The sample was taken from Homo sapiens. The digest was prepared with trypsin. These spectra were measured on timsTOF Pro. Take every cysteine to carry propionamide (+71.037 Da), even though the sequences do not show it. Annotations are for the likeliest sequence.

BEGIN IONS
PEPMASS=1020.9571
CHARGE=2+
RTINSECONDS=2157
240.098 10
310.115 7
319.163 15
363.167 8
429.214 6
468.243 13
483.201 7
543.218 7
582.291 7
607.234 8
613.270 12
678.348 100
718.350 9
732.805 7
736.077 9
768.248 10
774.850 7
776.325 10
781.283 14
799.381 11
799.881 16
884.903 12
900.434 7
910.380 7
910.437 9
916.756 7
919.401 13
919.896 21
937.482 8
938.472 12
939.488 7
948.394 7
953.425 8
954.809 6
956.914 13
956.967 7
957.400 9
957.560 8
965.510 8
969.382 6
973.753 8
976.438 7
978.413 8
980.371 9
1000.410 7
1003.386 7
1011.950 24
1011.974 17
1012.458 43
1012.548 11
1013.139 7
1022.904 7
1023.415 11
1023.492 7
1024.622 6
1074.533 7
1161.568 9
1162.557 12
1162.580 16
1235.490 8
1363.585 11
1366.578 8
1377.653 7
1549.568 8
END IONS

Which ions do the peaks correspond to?
240.098 b2-18
319.163 y3
607.234 b5
678.348 y6
781.283 b6
799.381 y13^2
799.881 y13^2 iso1
919.401 b15^2
919.896 b15^2 iso1
937.482 y8
1011.950 precursor-18^2
1012.458 precursor-17^2
1074.533 y9
1161.568 y10
1235.490 b10
1363.585 b11

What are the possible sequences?
1) EQADYCVSHMKPYVDGK, 99%

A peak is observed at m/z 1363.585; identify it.
Identity of m/z 1363.585: b11 - the first 11 residues (EQADYCVSHMK), charge 1+.